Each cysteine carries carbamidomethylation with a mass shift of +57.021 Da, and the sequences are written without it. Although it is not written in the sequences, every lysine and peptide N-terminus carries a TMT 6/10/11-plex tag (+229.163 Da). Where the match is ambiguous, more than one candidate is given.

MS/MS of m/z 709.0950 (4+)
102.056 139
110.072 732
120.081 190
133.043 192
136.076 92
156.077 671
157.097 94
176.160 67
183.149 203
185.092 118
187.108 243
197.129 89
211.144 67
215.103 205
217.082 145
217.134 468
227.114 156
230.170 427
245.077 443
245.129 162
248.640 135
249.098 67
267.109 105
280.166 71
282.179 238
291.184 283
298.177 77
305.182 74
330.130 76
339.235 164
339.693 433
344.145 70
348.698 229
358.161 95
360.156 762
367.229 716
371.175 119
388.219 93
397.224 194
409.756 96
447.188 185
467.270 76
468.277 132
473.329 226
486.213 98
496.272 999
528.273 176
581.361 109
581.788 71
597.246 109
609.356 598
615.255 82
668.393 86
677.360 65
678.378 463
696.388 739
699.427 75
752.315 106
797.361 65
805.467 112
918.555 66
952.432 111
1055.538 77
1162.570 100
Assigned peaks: [(156.077, "y1 +H"), (227.114, "y2 +A"), (486.213, "y4 +MQ"), (615.255, "y5 +E"), (752.315, "y6 +H"), (952.432, "y8 +SL"), (1162.570, "y10 +PI"), (581.788, "y10(2+)"), (367.229, "b1 +H"), (496.272, "b2 +E"), (248.640, "b2(2+)"), (609.356, "b3 +I"), (305.182, "b3(2+)"), (696.388, "b4 +S"), (348.698, "b4(2+)"), (397.224, "b5(2+) +P"), (1055.538, "b7 +FD"), (528.273, "b7(2+)"), (597.246, "y5-H2O"), (678.378, "b4-H2O"), (339.693, "b4-H2O(2+)"), (388.219, "b5-H2O(2+)"), (339.235, "a1"), (468.277, "a2"), (581.361, "a3"), (668.393, "a4"), (157.097, "internal SP-CO"), (183.149, "internal PI-CO"), (185.092, "internal SP"), (187.108, "internal DV-CO"), (211.144, "internal PI"), (215.103, "internal DV"), (217.082, "internal DE-CO"), (217.134, "internal PF-CO"), (245.077, "internal DE"), (245.129, "internal PF"), (249.098, "internal HE-H2O"), (267.109, "internal HE"), (280.166, "internal ISP-H2O"), (298.177, "internal ISP"), (330.130, "internal DVD"), (344.145, "internal VDE"), (358.161, "internal DEI"), (360.156, "internal PFD"), (371.175, "internal ICP"), (447.188, "internal SPFD"), (677.360, "internal PISLHE"), (102.056, "imm. E"), (110.072, "imm. H"), (120.081, "imm. F"), (133.043, "imm. C(cam)"), (230.170, "tag ion")]
Rank 1: HEISPFDVDEICPISLHEMQAH - near certain, 99%
PTMs: only the fixed ones | Formula: C121[13C]4H190N31[15N]O39S2 | Theoretical neutral mass: 2832.3414 Da | Intensity explained: 89% | Bonds covered: 13 of 21 | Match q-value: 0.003 | Observed mass: 2832.351 Da | Peptide ends: one end was not made by the enzyme | Order not shown by the fragments: F6-D7, V8-C12, P13-I14, S15-L16, M19-Q20

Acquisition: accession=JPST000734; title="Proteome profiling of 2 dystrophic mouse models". Material from Mus musculus was analysed. Sample details: strain: C57BL/6 background; material: tibialis anterior muscle; health: mixed: healthy and Duchenne muscular dystrophy models; multiplexed genotypes: wild type, mdx, mdx52 (3 mice each); fraction: IEF fraction 47. The proteins had been digested by trypsin. The peptide ions were fragmented by HCD; the mass spectrometer was Q Exactive.